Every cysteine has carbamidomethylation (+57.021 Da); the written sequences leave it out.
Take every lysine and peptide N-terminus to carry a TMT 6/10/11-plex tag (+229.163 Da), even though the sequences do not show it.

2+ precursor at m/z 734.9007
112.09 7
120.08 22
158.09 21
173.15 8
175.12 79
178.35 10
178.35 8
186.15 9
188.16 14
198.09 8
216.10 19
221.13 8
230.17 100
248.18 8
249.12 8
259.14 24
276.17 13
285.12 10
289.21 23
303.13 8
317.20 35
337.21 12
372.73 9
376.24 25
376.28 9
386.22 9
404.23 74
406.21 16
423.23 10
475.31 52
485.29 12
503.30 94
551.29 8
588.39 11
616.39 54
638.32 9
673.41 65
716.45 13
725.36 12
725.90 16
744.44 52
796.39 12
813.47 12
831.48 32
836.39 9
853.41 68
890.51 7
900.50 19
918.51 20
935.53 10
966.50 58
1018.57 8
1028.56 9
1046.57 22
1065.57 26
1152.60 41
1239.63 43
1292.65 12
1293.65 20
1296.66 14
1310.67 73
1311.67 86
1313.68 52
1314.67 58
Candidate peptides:
#1 SSVIGASSQFTR | confident
Mods: only the fixed ones
Bond coverage: 11 of 11
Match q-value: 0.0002
From protein: Phosducin-like protein (PDCL, Q13371)
Taxon: Homo sapiens
Measured neutral mass: 1467.787 Da
Residues the ladder does not order: none
Annotation: 175.12 (y1); 276.17 (y2); 423.23 (y3); 551.29 (y4); 638.32 (y5); 725.36 (y6); 796.39 (y7); 853.41 (y8); 966.50 (y9); 1065.57 (y10); 1152.60 (y11); 317.20 (b1); 404.23 (b2); 503.30 (b3); 616.39 (b4); 673.41 (b5); 744.44 (b6); 831.48 (b7); 918.51 (b8); 1046.57 (b9); 158.09 (y1-NH3); 259.14 (y2-NH3); 406.21 (y3-NH3); 836.39 (y8-NH3); 386.22 (b2-H2O); 485.29 (b3-H2O); 813.47 (b7-H2O); 900.50 (b8-H2O); 1028.56 (b9-H2O); 289.21 (a1); 376.24 (a2); 475.31 (a3); 588.39 (a4); 716.45 (a6); 890.51 (a8); 1018.57 (a9); 725.90 (p-H2O^2); 198.09 (int. SQ-H2O); 216.10 (int. SQ); 221.13 (int. FT-CO); 249.12 (int. FT); 285.12 (int. SSQ-H2O); 303.13 (int. SSQ); 112.09 (imm R-NH3); 120.08 (imm F); 230.17 (cleaved tag)

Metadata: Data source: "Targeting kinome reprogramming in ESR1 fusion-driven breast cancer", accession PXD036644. The study's record names Homo sapiens and Mus musculus. Sample details: material: patient-derived xenograft tumor; clinical group: ER-positive breast cancer; fraction: 04. enzyme=trypsin. Which instrument and fragmentation? LTQ Orbitrap and HCD.